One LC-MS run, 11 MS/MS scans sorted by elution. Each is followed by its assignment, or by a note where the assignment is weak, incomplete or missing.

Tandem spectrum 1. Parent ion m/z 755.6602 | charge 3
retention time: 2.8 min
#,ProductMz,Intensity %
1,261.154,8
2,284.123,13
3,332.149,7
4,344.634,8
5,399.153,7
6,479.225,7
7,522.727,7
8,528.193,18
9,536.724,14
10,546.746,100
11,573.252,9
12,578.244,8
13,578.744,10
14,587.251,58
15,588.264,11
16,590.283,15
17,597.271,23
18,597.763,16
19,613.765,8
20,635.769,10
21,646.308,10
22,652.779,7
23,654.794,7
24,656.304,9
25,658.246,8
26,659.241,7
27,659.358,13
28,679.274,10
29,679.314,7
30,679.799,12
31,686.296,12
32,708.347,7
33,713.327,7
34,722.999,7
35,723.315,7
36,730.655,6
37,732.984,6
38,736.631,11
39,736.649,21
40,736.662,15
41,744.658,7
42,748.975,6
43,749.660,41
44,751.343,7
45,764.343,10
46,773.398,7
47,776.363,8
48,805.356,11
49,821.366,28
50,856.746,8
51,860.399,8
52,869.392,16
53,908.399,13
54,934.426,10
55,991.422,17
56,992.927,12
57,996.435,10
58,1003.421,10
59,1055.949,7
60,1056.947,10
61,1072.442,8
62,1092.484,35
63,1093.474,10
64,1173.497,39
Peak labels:
261.15,y2
590.28,y5
764.34,y7
821.37,y8
908.40,y9
1092.48,y11
546.75,y11++
597.27,y12++
776.36,y15++
869.39,y17++
991.42,y19++
1055.95,y20++
736.65,y21+++
284.12,b3
399.15,b4
528.19,b5
1072.44,b10
536.72,b10++
1173.50,b11
587.25,b11++
635.77,b12++
573.25,y5-NH3
588.26,y12-H2O++
652.78,y13-H2O++
860.40,y17-H2O++
578.24,b11-H2O++
578.74,b11-NH3++
749.66,precursor-H2O+++
332.15,internal TET
Plausible peptides:
  GPEDEEGKTETPSSGSSVDDNK (confident, 99%)
Share of listed intensity explained: 64%
Bond coverage: 14 of 21
Taxon: Chaetomium globosum

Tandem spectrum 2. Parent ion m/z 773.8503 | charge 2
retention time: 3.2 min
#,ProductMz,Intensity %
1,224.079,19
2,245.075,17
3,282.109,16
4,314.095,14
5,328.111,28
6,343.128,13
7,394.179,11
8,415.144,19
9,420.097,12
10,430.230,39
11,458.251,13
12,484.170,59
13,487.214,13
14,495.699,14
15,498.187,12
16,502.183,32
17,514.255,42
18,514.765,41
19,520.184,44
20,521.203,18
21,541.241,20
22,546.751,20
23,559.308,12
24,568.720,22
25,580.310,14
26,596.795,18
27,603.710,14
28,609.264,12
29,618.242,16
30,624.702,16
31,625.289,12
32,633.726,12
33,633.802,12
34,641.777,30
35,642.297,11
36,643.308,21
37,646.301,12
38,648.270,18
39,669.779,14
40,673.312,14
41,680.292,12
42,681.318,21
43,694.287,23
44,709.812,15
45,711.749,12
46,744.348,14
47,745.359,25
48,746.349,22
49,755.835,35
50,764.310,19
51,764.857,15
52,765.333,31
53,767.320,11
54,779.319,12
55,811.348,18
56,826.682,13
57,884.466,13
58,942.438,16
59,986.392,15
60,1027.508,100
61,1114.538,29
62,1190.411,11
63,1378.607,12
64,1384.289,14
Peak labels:
430.23,y4
673.31,y6
744.35,y7
1027.51,y10
514.26,y10++
1114.54,y11
245.08,b2
520.18,b5
643.31,y13-NH3++
328.11,b3-H2O
415.14,b4-H2O
502.18,b5-H2O
764.86,precursor-H2O++
765.33,precursor-NH3++
Plausible peptides:
  EDTSSPSVADQPDAK (probable, 85%)
Share of listed intensity explained: 34%
Bond coverage: 6 of 14
Taxon: Chaetomium globosum

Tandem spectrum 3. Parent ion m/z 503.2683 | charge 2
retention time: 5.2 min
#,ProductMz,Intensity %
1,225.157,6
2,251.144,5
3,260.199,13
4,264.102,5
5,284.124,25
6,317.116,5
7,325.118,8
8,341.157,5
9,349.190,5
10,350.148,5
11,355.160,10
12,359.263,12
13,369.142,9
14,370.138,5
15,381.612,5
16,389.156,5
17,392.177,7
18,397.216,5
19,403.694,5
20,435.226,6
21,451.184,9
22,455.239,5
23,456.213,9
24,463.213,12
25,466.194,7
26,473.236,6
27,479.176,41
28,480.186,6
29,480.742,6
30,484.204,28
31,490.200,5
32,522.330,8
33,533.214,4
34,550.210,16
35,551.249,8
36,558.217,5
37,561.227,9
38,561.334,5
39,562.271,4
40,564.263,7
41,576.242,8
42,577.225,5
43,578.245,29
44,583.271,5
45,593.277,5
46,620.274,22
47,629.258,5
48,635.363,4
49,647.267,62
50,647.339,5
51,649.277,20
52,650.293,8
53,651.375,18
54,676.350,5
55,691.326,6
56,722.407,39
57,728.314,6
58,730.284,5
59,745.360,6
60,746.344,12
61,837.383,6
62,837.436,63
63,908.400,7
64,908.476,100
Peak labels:
260.20,y2
359.26,y3
522.33,y4
651.38,y5
722.41,y6
837.44,y7
908.48,y8
284.12,b3
355.16,b4
484.20,b5
647.27,b6
746.34,b7
466.19,b5-H2O
629.26,b6-H2O
728.31,b7-H2O
479.18,internal DAEY
Plausible peptides:
  PADAEYVLK (confident, 99%)
Share of listed intensity explained: 56%
Bond coverage: 7 of 8
Taxon: Chaetomium globosum

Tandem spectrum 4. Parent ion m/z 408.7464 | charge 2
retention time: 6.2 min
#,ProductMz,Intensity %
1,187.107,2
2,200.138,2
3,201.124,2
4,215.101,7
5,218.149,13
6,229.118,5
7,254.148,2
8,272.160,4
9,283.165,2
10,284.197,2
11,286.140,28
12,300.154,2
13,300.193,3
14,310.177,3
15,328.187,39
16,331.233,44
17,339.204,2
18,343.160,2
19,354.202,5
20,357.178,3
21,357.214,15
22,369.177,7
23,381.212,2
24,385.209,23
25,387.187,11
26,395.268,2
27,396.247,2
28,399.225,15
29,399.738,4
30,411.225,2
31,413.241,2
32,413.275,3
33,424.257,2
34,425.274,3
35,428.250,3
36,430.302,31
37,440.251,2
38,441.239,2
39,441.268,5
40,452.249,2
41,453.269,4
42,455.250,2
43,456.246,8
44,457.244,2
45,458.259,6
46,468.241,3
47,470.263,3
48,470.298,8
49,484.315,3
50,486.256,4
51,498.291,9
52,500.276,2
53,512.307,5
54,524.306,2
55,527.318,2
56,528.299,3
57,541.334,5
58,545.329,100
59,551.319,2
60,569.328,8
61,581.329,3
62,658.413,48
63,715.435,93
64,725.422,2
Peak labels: no assignments
Plausible peptides: no reliable match

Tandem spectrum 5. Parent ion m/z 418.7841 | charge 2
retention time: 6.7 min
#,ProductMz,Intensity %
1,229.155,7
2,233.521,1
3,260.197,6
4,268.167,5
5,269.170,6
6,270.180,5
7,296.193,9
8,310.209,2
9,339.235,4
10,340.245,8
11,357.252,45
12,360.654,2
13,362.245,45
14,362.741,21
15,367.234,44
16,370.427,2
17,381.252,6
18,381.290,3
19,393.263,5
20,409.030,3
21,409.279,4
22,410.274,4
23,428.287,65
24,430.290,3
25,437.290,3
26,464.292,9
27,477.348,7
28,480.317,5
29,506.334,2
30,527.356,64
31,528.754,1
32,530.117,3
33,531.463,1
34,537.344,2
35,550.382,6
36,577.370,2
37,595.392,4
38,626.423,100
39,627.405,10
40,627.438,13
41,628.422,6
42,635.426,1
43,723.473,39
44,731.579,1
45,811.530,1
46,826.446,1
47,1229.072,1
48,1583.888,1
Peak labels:
260.20,y2
357.25,y3
428.29,y4
527.36,y5
626.42,y6
723.47,y7
362.25,y7++
310.21,b3
409.28,b4
480.32,b5
577.37,b6
410.27,precursor-NH3++
268.17,internal VAP
270.18,internal VVA
367.23,internal PVVA
381.25,internal VAPL
Plausible peptides:
  IPVVAPLK (confident, 99%)
Share of listed intensity explained: 75%
Bond coverage: 6 of 7
Taxon: Chaetomium globosum

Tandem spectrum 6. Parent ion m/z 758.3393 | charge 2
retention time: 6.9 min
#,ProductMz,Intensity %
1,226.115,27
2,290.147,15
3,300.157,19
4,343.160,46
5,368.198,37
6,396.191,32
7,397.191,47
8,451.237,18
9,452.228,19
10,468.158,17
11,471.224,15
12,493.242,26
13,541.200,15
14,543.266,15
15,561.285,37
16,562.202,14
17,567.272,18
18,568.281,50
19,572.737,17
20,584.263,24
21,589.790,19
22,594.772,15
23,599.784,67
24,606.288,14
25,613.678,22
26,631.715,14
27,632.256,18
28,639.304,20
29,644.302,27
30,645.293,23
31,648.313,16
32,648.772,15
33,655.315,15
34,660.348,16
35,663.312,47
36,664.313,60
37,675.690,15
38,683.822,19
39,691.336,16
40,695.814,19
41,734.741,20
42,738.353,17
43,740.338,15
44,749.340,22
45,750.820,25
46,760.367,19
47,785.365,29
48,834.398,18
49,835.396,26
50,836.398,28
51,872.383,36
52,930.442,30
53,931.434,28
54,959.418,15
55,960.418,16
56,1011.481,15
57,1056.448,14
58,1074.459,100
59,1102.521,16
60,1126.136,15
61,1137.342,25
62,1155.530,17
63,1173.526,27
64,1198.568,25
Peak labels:
451.24,y3
785.37,y6
872.38,y7
959.42,y8
1074.46,y9
1173.53,y10
343.16,b4
644.30,b7
1056.45,y9-H2O
1155.53,y10-H2O
663.31,y12-H2O++
749.34,precursor-H2O++
960.42,y8 iso1
Plausible peptides:
  DGGLVDSSGNYFER (probable, 90%)
Share of listed intensity explained: 26%
Bond coverage: 6 of 13
Taxon: Chaetomium globosum

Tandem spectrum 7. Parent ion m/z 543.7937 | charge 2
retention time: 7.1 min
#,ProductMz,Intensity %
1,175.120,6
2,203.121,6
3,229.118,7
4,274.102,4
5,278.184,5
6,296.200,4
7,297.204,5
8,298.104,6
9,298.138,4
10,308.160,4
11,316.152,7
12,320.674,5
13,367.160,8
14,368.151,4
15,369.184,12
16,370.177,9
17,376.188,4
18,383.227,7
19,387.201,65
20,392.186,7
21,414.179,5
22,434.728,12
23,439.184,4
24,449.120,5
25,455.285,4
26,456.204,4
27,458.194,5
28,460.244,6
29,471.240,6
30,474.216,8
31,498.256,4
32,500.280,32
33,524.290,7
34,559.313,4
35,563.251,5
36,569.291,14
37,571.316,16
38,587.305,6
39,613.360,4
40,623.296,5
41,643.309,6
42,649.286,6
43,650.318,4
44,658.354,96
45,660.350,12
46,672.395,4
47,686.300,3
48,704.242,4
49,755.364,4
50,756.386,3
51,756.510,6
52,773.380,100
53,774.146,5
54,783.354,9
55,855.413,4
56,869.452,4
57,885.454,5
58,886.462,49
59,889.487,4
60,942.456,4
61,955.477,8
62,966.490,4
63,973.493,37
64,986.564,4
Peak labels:
175.12,y1
387.20,y3
587.31,y5
773.38,y7
886.46,y8
500.28,b5
613.36,b6
369.18,y3-H2O
370.18,y3-NH3
755.36,y7-H2O
869.45,y8-NH3
434.73,y8-H2O++
296.20,b3-H2O
316.15,internal ISD
Plausible peptides:
  SILGEISDPR (probable, 90%)
Share of listed intensity explained: 44%
Bond coverage: 6 of 9
Taxon: Chaetomium globosum

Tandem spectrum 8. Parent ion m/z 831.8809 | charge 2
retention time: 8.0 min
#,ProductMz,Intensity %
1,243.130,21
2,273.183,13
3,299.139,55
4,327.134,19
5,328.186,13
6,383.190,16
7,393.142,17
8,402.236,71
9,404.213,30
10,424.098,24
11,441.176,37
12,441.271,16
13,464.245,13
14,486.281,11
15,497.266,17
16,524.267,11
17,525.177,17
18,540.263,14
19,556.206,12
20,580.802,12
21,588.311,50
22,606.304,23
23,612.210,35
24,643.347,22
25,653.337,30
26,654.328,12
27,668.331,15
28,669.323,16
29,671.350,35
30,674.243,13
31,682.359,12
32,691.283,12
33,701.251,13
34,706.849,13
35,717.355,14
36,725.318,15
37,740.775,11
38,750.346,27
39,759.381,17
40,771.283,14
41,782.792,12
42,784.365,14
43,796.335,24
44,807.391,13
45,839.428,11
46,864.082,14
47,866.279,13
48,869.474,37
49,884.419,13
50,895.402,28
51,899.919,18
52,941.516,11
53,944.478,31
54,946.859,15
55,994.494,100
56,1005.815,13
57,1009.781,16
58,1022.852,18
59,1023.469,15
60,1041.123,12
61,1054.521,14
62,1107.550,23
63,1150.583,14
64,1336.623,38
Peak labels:
402.24,y4
588.31,y5
717.36,y6
944.48,y8
1107.55,y9
1336.62,y11
750.35,y12++
327.13,b2
441.18,b3
556.21,b4
701.25,b5-H2O
299.14,a2
393.14,internal YND
Plausible peptides:
  YYNDYNLEWPSAK (confident, 99%)
Share of listed intensity explained: 30%
Bond coverage: 8 of 12
Taxon: Chaetomium globosum

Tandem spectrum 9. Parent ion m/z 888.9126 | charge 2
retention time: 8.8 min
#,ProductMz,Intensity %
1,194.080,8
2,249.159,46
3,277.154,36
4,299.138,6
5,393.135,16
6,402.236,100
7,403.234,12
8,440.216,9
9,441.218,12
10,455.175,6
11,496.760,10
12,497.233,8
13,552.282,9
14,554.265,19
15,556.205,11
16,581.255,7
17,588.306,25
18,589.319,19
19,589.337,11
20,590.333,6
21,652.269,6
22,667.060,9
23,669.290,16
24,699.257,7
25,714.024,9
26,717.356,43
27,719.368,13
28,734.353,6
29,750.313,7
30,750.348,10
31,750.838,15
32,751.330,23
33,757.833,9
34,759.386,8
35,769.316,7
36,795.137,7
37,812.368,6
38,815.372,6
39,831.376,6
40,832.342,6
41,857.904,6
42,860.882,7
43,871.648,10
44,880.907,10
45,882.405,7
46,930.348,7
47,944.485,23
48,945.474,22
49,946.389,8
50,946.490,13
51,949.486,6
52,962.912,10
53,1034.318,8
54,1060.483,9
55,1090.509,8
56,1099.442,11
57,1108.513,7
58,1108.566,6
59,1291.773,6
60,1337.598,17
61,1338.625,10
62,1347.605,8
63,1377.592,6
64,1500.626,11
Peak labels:
402.24,y4
588.31,y5
717.36,y6
945.47,y8
1108.51,y9
1337.60,y11
750.84,y12++
277.15,b2
440.22,b3
554.27,b4
669.29,b5
832.34,b6
1060.48,b8
1090.51,y9-H2O
652.27,b5-NH3
930.35,b7-NH3
249.16,a2
556.21,internal YYND
Plausible peptides:
  LYYNDYN(deam)LEWPSAK (probable, 85%)
Share of listed intensity explained: 48%
Bond coverage: 8 of 13
Taxon: Chaetomium globosum

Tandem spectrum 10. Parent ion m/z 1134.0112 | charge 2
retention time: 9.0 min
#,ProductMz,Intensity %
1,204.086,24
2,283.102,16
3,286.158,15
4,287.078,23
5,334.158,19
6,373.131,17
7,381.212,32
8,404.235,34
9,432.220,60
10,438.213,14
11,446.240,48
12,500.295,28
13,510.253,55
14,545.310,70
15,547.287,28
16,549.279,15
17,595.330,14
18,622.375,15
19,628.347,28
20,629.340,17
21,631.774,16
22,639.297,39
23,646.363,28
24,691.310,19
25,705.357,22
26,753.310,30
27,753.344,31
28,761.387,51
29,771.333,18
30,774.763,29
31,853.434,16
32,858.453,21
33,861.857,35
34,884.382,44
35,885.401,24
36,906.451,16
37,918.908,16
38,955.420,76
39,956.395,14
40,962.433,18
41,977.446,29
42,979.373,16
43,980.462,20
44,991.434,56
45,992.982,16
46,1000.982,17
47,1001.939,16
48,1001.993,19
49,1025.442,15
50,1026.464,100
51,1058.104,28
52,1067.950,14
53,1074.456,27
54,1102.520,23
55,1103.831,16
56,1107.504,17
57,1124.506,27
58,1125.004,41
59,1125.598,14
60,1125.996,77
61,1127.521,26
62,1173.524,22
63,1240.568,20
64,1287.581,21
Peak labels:
381.21,y3
510.25,y4
639.30,y5
753.34,y6
884.38,y7
955.42,y8
1026.46,y9
1173.52,y10
1287.58,y11
753.31,y13++
991.43,y17++
432.22,b4
545.31,b5
646.36,b6
761.39,b7
1240.57,b11
628.35,b6-H2O
629.34,b6-NH3
962.43,b9-NH3
1124.51,precursor-H2O++
1125.00,precursor-NH3++
446.24,internal NAFL
Plausible peptides:
  VNAFLTDM(ox)ANFAAMNEEYAK via the M+1 peak (confident, 99%)
Share of listed intensity explained: 50%
Bond coverage: 14 of 19
Taxon: Chaetomium globosum

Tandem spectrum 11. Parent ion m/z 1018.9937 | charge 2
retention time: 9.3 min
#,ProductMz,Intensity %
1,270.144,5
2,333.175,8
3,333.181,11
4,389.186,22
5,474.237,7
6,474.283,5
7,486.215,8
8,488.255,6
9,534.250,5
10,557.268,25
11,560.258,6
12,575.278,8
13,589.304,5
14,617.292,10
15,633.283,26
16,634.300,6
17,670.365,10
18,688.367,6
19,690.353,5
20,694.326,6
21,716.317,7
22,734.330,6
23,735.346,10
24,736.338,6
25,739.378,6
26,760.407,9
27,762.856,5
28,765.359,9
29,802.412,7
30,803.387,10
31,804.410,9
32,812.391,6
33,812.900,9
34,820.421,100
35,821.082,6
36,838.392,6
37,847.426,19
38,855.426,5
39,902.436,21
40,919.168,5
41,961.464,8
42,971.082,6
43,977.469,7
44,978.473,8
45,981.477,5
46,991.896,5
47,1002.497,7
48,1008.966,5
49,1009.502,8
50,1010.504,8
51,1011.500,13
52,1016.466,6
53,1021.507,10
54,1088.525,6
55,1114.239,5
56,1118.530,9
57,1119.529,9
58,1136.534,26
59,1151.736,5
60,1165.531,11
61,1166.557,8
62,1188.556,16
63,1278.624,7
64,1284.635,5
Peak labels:
474.28,y3
589.30,y4
690.35,y5
902.44,y7
1016.47,y8
1188.56,y10
270.14,b3
486.22,b5
633.28,b6
734.33,b7
847.43,b8
1284.64,y11-NH3
716.32,b7-H2O
1008.97,precursor-H2O++
Plausible peptides:
  APTDTFTITANPDTDIWR via the M+2 peak (confident, 99%)
Share of listed intensity explained: 21%
Bond coverage: 10 of 17
Taxon: Chaetomium globosum

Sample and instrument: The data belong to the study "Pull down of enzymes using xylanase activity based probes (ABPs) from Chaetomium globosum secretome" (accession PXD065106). Organism(s): Chaetomium globosum. Activity-based probe pull-down of xylanases from the secretome of Chaetomium globosum grown on arabinoxylan. Biotinylated probe 3-Bio was compared with a DMSO control to find arabinoxylan-specific xylanases by streptavidin enrichment and LC-MS/MS. Conditions of this sample: material: secretome; medium: Mandels medium with 10 g/L arabinoxylan; extract: streptavidin bead pull-down, tryptic digest. Proteins were digested with trypsin. The experiment used timsTOF HT as its mass spectrometer.